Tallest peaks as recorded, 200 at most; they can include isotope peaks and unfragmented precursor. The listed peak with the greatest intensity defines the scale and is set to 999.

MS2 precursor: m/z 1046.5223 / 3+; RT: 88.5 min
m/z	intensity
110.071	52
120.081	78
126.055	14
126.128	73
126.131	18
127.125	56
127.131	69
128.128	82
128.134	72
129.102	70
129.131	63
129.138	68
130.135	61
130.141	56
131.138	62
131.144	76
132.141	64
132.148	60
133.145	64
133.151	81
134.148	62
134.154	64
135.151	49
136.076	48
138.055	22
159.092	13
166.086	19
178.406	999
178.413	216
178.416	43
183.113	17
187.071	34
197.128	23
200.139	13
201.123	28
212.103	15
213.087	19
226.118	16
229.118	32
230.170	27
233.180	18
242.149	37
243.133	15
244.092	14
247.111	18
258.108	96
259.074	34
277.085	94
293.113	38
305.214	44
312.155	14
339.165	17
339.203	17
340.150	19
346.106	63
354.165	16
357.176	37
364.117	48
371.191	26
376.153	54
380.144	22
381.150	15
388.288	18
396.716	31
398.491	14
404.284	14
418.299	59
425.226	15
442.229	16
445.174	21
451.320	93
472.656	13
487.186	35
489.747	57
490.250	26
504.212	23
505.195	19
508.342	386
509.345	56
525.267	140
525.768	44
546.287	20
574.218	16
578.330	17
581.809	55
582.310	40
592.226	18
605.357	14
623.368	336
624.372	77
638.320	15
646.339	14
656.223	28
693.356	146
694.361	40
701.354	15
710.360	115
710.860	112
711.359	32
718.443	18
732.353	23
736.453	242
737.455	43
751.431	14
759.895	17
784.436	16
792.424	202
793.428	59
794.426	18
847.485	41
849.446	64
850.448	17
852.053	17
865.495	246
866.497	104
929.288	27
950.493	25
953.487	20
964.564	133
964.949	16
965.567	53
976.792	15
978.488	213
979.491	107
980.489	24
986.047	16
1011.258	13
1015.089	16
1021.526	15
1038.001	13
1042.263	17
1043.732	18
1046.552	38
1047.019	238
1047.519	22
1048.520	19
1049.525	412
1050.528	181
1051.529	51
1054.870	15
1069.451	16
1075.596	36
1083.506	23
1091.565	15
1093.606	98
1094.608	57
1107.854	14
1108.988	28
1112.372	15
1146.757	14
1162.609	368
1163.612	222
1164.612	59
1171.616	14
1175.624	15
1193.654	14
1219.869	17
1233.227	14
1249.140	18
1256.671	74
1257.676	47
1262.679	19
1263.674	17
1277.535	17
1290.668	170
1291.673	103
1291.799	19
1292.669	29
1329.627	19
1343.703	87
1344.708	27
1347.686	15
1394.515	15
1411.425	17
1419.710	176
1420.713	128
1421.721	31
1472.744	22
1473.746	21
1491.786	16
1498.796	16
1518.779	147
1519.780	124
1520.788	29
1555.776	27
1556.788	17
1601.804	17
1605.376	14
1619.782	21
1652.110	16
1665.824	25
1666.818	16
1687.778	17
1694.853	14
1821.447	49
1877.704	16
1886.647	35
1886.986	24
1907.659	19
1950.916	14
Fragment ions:
* 126.128 = reporter ion
* 126.131 = reporter ion
* 127.125 = reporter ion
* 127.131 = reporter ion
* 128.128 = reporter ion
* 128.134 = reporter ion
* 129.131 = reporter ion
* 129.138 = reporter ion
* 130.135 = reporter ion
* 130.141 = reporter ion
* 131.138 = reporter ion
* 131.144 = reporter ion
* 132.141 = reporter ion
* 132.148 = reporter ion
* 133.145 = reporter ion
* 133.151 = reporter ion
* 134.148 = reporter ion
* 134.154 = reporter ion
* 135.151 = reporter ion
* 136.076 = immonium Y
* 187.071 = int. GE
* 201.123 = int. EV-28
* 229.118 = int. EV
* 242.149 = int. IQ
* 243.133 = int. EI
* 247.111 = int. VM(ox)
* 258.108 = int. QE
* 259.074 = int. M(ox)E-18
* 277.085 = int. M(ox)E
* 293.113 = int. YE
* 305.214 = tag ion
* 339.165 = int. QEV-18
* 346.106 = int. M(ox)ES-18
* 357.176 = int. QEV
* 364.117 = int. M(ox)ES
* 371.191 = int. IQE
* 376.153 = int. EVM(ox)
* 380.144 = int. ESY
* 418.299 = b1
* 442.229 = int. EAIQ
* 451.320 = y1
* 504.212 = int. QEVM(ox)
* 505.195 = int. EVM(ox)E
* 508.342 = y2
* 509.345 = y2+i
* 578.330 = b2
* 605.357 = y3-18
* 623.368 = y3
* 624.372 = y3+i
* 693.356 = b3
* 694.361 = b3+i
* 718.443 = y4-18
* 736.453 = y4
* 737.455 = y4+i
* 792.424 = b4
* 793.428 = b4+i
* 794.426 = b4+2i
* 847.485 = y5-18
* 849.446 = b5
* 850.448 = b5+i
* 865.495 = y5
* 866.497 = y5+i
* 950.493 = a6
* 964.564 = y6
* 965.567 = y6+i
* 978.488 = b6
* 979.491 = b6+i
* 980.489 = b6+2i
* 1021.526 = a7
* 1049.525 = b7
* 1050.528 = b7+i
* 1051.529 = b7+2i
* 1075.596 = y7-18
* 1093.606 = y7
* 1094.608 = y7+i
* 1162.609 = b8
* 1163.612 = b8+i
* 1164.612 = b8+2i
* 1256.671 = y8
* 1257.676 = y8+i
* 1262.679 = a9
* 1263.674 = a9+i
* 1290.668 = b9
* 1291.673 = b9+i
* 1292.669 = b9+2i
* 1343.703 = y9
* 1344.708 = y9+i
* 1419.710 = b10
* 1420.713 = b10+i
* 1421.721 = b10+2i
* 1472.744 = y10
* 1473.746 = y10+i
* 1518.779 = b11
* 1519.780 = b11+i
* 1520.788 = b11+2i
* 1555.776 = y11-64
* 1556.788 = y11-64+i
* 1619.782 = y11
* 1665.824 = b12
* 1666.818 = b12+i
Suggested sequence: (tmtpro)-LC(cam)DVGEAIQEVM(ox)ESYEVEIDGK(tmtpro) (0.99)
Modifications: a TMTpro tag on the N-terminus, carbamidomethylation on C2, oxidation on M12 and a TMTpro tag on K22 | Error: +0.3 ppm | Explained intensity: 67% | Bond coverage: 21 of 21 | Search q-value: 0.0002 | Taxon: Homo sapiens | Neutral mass: 3136.545 Da | Residues whose order the peaks leave open: none

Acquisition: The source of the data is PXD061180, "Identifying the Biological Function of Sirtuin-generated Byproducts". This sample is of Homo sapiens origin. Recorded for this sample: strain: HCT116; material: cell lysate; extract: soluble fraction after 48-58 °C heat gradient; multiplexed treatments: water control, O-acetyl-ADP-ribose, ADP-ribose, nicotinamide, NAD, AMP (1 mM each). For digestion, trypsin was used. Data were collected with HCD fragmentation on Orbitrap Fusion Lumos.